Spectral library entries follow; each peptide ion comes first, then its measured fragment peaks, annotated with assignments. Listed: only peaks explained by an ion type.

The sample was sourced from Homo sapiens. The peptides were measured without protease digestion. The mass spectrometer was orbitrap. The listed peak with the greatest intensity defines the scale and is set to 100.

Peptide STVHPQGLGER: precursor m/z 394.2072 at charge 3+
-----
productMz=86.097 | RelativeIntensity=18 | id=Imm-L/I,
productMz=110.072 | RelativeIntensity=50 | id=Imm-H,
productMz=158.093 | RelativeIntensity=31 | id=y1-NH3,
productMz=161.093 | RelativeIntensity=16 | id=a2,
productMz=175.120 | RelativeIntensity=16 | id=y1,
productMz=189.088 | RelativeIntensity=13 | id=b2,
productMz=320.172 | RelativeIntensity=5 | id=TVH-H2O internal,
productMz=338.181 | RelativeIntensity=7 | id=TVH internal,
productMz=361.182 | RelativeIntensity=19 | id=y3,
productMz=370.192 | RelativeIntensity=4 | id=y7-NH3++,
productMz=378.704 | RelativeIntensity=20 | id=y7++,
productMz=438.229 | RelativeIntensity=7 | id=y8-H2O++,
productMz=531.289 | RelativeIntensity=22 | id=y5,
productMz=547.289 | RelativeIntensity=5 | id=y10++,
productMz=642.319 | RelativeIntensity=6 | id=y6-NH3,
productMz=659.350 | RelativeIntensity=10 | id=y6,
productMz=707.354 | RelativeIntensity=4 | id=b7,
productMz=756.404 | RelativeIntensity=100 | id=y7,
productMz=893.462 | RelativeIntensity=17 | id=y8
-----
Probability correct: 0.99

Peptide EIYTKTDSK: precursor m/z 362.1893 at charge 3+
-----
productMz=84.043 | RelativeIntensity=13 | id=Imm-E-H2O,
productMz=84.082 | RelativeIntensity=21 | id=Imm-K-NH3,
productMz=86.097 | RelativeIntensity=30 | id=Imm-L/I,
productMz=101.108 | RelativeIntensity=3 | id=Imm-K,
productMz=102.056 | RelativeIntensity=3 | id=a1,
productMz=129.103 | RelativeIntensity=53 | id=y1-H2O,
productMz=136.076 | RelativeIntensity=100 | id=Imm-Y,
productMz=147.113 | RelativeIntensity=9 | id=y1,
productMz=212.139 | RelativeIntensity=1 | id=TK-H2O internal,
productMz=215.139 | RelativeIntensity=16 | id=a2,
productMz=216.135 | RelativeIntensity=6 | id=y2-H2O,
productMz=217.083 | RelativeIntensity=1 | id=TD internal,
productMz=217.118 | RelativeIntensity=1 | id=y2-NH3,
productMz=225.125 | RelativeIntensity=4 | id=b2-H2O,
productMz=230.150 | RelativeIntensity=8 | id=TK internal,
productMz=234.145 | RelativeIntensity=53 | id=y2,
productMz=237.124 | RelativeIntensity=13 | id=YT-CO internal,
productMz=243.135 | RelativeIntensity=1 | id=b2,
productMz=265.120 | RelativeIntensity=5 | id=YT internal,
productMz=281.148 | RelativeIntensity=2 | id=y5-NH3++,
productMz=281.480 | RelativeIntensity=4 | id=y7+++,
productMz=289.661 | RelativeIntensity=2 | id=y5++,
productMz=331.178 | RelativeIntensity=5 | id=y6-H2O++,
productMz=340.185 | RelativeIntensity=14 | id=y6++,
productMz=345.178 | RelativeIntensity=8 | id=KTD internal,
productMz=349.171 | RelativeIntensity=6 | id=y3,
productMz=412.713 | RelativeIntensity=5 | id=y7-H2O++,
productMz=413.201 | RelativeIntensity=1 | id=y7-NH3++,
productMz=432.210 | RelativeIntensity=5 | id=y4-H2O,
productMz=446.226 | RelativeIntensity=12 | id=TKTD internal,
productMz=450.220 | RelativeIntensity=25 | id=y4,
productMz=560.306 | RelativeIntensity=3 | id=y5-H2O,
productMz=578.314 | RelativeIntensity=20 | id=y5,
productMz=661.348 | RelativeIntensity=5 | id=y6-H2O,
productMz=679.362 | RelativeIntensity=19 | id=y6,
productMz=842.425 | RelativeIntensity=32 | id=y7
-----
Probability correct: 0.99

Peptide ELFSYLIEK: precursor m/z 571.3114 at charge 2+
-----
productMz=84.044 | RelativeIntensity=4 | id=Imm-E-H2O,
productMz=84.081 | RelativeIntensity=3 | id=Imm-K-NH3,
productMz=86.097 | RelativeIntensity=20 | id=Imm-L/I,
productMz=102.056 | RelativeIntensity=5 | id=a1,
productMz=120.081 | RelativeIntensity=100 | id=Imm-F,
productMz=129.103 | RelativeIntensity=7 | id=y1-H2O,
productMz=130.086 | RelativeIntensity=3 | id=y1-NH3,
productMz=136.076 | RelativeIntensity=7 | id=Imm-Y,
productMz=147.113 | RelativeIntensity=13 | id=y1,
productMz=199.180 | RelativeIntensity=2 | id=LI-CO internal,
productMz=207.113 | RelativeIntensity=10 | id=FS-CO internal,
productMz=215.139 | RelativeIntensity=66 | id=a2,
productMz=217.098 | RelativeIntensity=5 | id=FS-H2O internal,
productMz=223.108 | RelativeIntensity=2 | id=SY-CO internal,
productMz=225.124 | RelativeIntensity=8 | id=b2-H2O,
productMz=227.175 | RelativeIntensity=2 | id=LI internal,
productMz=235.108 | RelativeIntensity=7 | id=FS internal,
productMz=243.135 | RelativeIntensity=17 | id=b2,
productMz=249.159 | RelativeIntensity=1 | id=YL-CO internal,
productMz=251.103 | RelativeIntensity=6 | id=SY internal,
productMz=258.146 | RelativeIntensity=14 | id=y2-H2O,
productMz=276.156 | RelativeIntensity=20 | id=y2,
productMz=277.156 | RelativeIntensity=3 | id=YL internal,
productMz=356.217 | RelativeIntensity=1 | id=LIE internal,
productMz=364.187 | RelativeIntensity=16 | id=SYL internal,
productMz=372.191 | RelativeIntensity=5 | id=b3-H2O,
productMz=380.161 | RelativeIntensity=6 | id=FSY-H2O internal,
productMz=389.240 | RelativeIntensity=24 | id=y3,
productMz=398.172 | RelativeIntensity=9 | id=FSY internal,
productMz=450.247 | RelativeIntensity=1 | id=y7++,
productMz=459.222 | RelativeIntensity=3 | id=b4-H2O,
productMz=477.270 | RelativeIntensity=4 | id=SYLI internal,
productMz=502.325 | RelativeIntensity=19 | id=y4,
productMz=511.256 | RelativeIntensity=11 | id=LFSY internal,
productMz=665.387 | RelativeIntensity=28 | id=y5,
productMz=734.407 | RelativeIntensity=3 | id=y6-H2O,
productMz=735.373 | RelativeIntensity=1 | id=b6-H2O,
productMz=752.420 | RelativeIntensity=68 | id=y6,
productMz=899.487 | RelativeIntensity=47 | id=y7
-----
Probability correct: 0.99

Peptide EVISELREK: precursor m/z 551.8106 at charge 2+
-----
productMz=84.045 | RelativeIntensity=2 | id=Imm-E-H2O,
productMz=84.082 | RelativeIntensity=3 | id=Imm-K-NH3,
productMz=86.097 | RelativeIntensity=43 | id=Imm-L/I,
productMz=102.055 | RelativeIntensity=4 | id=a1,
productMz=129.103 | RelativeIntensity=7 | id=y1-H2O,
productMz=130.087 | RelativeIntensity=2 | id=y1-NH3,
productMz=147.113 | RelativeIntensity=3 | id=y1,
productMz=199.073 | RelativeIntensity=1 | id=SE-H2O internal,
productMz=201.124 | RelativeIntensity=49 | id=a2,
productMz=211.108 | RelativeIntensity=7 | id=b2-H2O,
productMz=215.139 | RelativeIntensity=4 | id=EL-CO internal,
productMz=217.082 | RelativeIntensity=1 | id=SE internal,
productMz=229.119 | RelativeIntensity=32 | id=b2,
productMz=243.135 | RelativeIntensity=1 | id=EL internal,
productMz=324.191 | RelativeIntensity=3 | id=b3-H2O,
productMz=342.204 | RelativeIntensity=2 | id=b3,
productMz=411.225 | RelativeIntensity=2 | id=b4-H2O,
productMz=432.260 | RelativeIntensity=4 | id=y3,
productMz=545.342 | RelativeIntensity=18 | id=y4,
productMz=657.358 | RelativeIntensity=2 | id=y5-NH3,
productMz=674.384 | RelativeIntensity=18 | id=y5,
productMz=743.407 | RelativeIntensity=4 | id=y6-H2O,
productMz=744.391 | RelativeIntensity=4 | id=y6-NH3,
productMz=761.417 | RelativeIntensity=100 | id=y6,
productMz=827.461 | RelativeIntensity=1 | id=b7,
productMz=856.483 | RelativeIntensity=5 | id=y7-H2O,
productMz=874.499 | RelativeIntensity=98 | id=y7,
productMz=956.514 | RelativeIntensity=3 | id=b8,
productMz=973.568 | RelativeIntensity=8 | id=y8,
productMz=1102.612 | RelativeIntensity=50 | id=p
-----
Probability correct: 0.99

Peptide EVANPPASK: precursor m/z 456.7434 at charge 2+
-----
productMz=70.066 | RelativeIntensity=11 | id=Imm-P,
productMz=72.082 | RelativeIntensity=8 | id=Imm-V,
productMz=84.045 | RelativeIntensity=2 | id=Imm-E-H2O,
productMz=84.082 | RelativeIntensity=3 | id=Imm-K-NH3,
productMz=87.056 | RelativeIntensity=4 | id=Imm-N,
productMz=102.056 | RelativeIntensity=5 | id=a1,
productMz=129.102 | RelativeIntensity=7 | id=y1-H2O,
productMz=147.113 | RelativeIntensity=2 | id=y1,
productMz=158.093 | RelativeIntensity=3 | id=AN-CO internal,
productMz=186.088 | RelativeIntensity=18 | id=AN internal,
productMz=201.124 | RelativeIntensity=46 | id=a2,
productMz=211.108 | RelativeIntensity=8 | id=b2-H2O,
productMz=229.119 | RelativeIntensity=10 | id=b2,
productMz=234.145 | RelativeIntensity=3 | id=y2,
productMz=250.148 | RelativeIntensity=5 | id=y5++,
productMz=266.149 | RelativeIntensity=4 | id=PPA internal,
productMz=282.146 | RelativeIntensity=7 | id=b3-H2O,
productMz=298.657 | RelativeIntensity=1 | id=y6-NH3++,
productMz=300.156 | RelativeIntensity=2 | id=b3,
productMz=305.182 | RelativeIntensity=3 | id=y3,
productMz=353.183 | RelativeIntensity=3 | id=PPAS internal,
productMz=396.190 | RelativeIntensity=2 | id=b4-H2O,
productMz=402.235 | RelativeIntensity=17 | id=y4,
productMz=481.278 | RelativeIntensity=10 | id=y5-H2O,
productMz=499.288 | RelativeIntensity=100 | id=y5,
productMz=596.303 | RelativeIntensity=2 | id=y6-NH3,
productMz=613.334 | RelativeIntensity=11 | id=y6,
productMz=667.347 | RelativeIntensity=2 | id=y7-NH3,
productMz=684.367 | RelativeIntensity=24 | id=y7
-----
Probability correct: 0.99